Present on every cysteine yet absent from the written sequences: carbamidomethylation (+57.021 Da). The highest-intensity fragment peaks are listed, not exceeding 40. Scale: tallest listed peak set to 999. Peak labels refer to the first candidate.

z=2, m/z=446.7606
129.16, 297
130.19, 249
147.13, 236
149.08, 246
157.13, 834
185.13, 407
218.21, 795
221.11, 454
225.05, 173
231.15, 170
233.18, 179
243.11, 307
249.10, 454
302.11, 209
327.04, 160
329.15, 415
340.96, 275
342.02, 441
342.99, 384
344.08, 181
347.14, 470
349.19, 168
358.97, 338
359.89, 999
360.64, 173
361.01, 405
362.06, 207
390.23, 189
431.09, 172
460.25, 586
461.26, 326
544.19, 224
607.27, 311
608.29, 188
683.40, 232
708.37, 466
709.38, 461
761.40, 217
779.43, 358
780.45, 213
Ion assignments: 157.13 (a2), 218.21 (y2), 460.25 (y4), 347.14 (y3), 708.37 (y6), 185.13 (b2), 779.43 (y7), 607.27 (y5), 129.16 (y1-H2O), 147.13 (y1), 761.40 (y7-H2O), 780.45 (y7+i), 390.23 (y7(2+))
Call: LATFLEAK [firm]
Modifications: none
Calculated mass: 891.5066 Da
Mass error: +0.1 ppm
Matched intensity: 40%
Bond coverage: 7 of 7
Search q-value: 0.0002
Source protein: Deoxyribodipyrimidine photo-lyase (Tery_1113, Q116U8)
Protein positions: 87-94
Organism: Trichodesmium erythraeum
Measured neutral mass: 891.507 Da
Order taken from the database: none

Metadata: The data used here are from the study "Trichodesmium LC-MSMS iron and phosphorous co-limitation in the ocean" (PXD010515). The sample comes from Trichodesmium erythraeum IMS101. Sample details: strain: IMS101. Cleavage enzyme: trypsin. Mass spectrometer: Orbitrap Fusion. Expect fragment mass errors of up to 0.5 m/z.